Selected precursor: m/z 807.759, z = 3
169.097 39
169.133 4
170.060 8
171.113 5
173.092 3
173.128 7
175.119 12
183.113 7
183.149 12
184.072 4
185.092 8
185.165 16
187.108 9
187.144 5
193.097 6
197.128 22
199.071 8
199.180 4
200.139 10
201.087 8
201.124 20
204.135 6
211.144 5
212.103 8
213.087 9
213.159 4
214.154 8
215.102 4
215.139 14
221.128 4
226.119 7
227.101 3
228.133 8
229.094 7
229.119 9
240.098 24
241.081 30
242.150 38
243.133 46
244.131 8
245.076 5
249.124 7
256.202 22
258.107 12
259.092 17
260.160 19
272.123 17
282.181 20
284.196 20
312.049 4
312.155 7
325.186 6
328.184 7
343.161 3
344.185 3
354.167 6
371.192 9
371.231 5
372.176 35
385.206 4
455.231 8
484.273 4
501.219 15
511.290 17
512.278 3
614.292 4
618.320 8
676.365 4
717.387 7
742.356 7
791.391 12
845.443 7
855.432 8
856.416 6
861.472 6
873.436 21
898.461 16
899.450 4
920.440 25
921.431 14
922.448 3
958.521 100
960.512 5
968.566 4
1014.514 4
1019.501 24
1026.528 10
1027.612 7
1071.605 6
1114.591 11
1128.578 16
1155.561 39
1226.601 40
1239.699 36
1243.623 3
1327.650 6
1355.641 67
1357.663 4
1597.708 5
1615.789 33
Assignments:
861.472 y8
958.521 y9 +P
1071.605 y10 +L
1239.699 y12 +PA
873.436 y16++
171.113 b1 +(+57.02)-L
284.196 b2 +L
371.231 b3 +S
676.365 b6 +SAF
791.391 b7 +D
920.440 b8 +E
1019.501 b9 +V
511.290 b5-H2O
256.202 a2
282.181 PAL internal
343.161 DVQ internal
Putative peptide: (+57.02)-LLSSAFDEVYPALPSDVQTAIK
ID confidence: highly likely
Next best: none in contention
Explained intensity: 25%; Cleavages seen: 11 of 21; Source protein: Importin-5 (Ipo5, Q8BKC5); Residues: 69-90; Observed mass: 2420.255 Da

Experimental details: Biological source: Mus musculus. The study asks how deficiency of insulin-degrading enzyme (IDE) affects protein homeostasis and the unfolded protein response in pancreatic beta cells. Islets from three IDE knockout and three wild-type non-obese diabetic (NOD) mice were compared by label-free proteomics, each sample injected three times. The proteins were cleaved with trypsin. Instrument: timsTOF. These are deconvoluted peaks, so an ion of higher charge, the precursor included, can appear at its 1+ m/z.